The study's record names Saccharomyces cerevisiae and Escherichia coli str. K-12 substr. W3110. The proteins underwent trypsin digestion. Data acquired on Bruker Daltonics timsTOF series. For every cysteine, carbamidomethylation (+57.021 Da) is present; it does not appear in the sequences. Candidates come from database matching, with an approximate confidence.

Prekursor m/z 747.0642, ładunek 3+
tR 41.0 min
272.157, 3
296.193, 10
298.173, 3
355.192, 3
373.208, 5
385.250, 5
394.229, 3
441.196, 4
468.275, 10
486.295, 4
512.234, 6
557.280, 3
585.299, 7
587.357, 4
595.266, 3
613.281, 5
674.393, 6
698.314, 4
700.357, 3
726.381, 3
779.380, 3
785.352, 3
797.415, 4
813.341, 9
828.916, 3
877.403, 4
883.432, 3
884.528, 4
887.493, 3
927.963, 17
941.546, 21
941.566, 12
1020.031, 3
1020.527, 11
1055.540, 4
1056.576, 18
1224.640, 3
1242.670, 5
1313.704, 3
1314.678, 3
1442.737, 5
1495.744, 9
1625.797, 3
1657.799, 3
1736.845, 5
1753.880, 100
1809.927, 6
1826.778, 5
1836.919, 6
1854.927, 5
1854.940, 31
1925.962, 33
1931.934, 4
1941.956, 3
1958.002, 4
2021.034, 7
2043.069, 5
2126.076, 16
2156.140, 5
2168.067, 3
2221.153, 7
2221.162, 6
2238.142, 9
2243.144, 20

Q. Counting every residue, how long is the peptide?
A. 21 residues long.

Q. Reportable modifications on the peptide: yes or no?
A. Modifications to report: none.

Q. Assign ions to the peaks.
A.
587.357 y5
674.393 y6
884.528 y8
941.546 y9
1056.576 y10
1242.670 y11
1313.704 y12
1442.737 y13
779.380 y14++
828.916 y15++
1753.880 y16
1854.940 y17
927.963 y17++
1925.962 y18
1020.031 y19++
2126.076 y20
385.250 b4
486.295 b5
1224.640 y11-H2O
1736.845 y16-NH3
1836.919 y17-H2O
2021.034 y19-H2O
296.193 b3-H2O
468.275 b5-H2O
298.173 internal TPV
373.208 internal SLAT
441.196 internal PVDE
512.234 internal PVDEA
698.314 internal PVDEAW

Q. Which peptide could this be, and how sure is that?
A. LSLATPVDEAWDGPLSLNGKR
Confidence in the match: almost certain, 99%

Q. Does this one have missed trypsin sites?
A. Missed cleavages: 1; C-terminal to K20.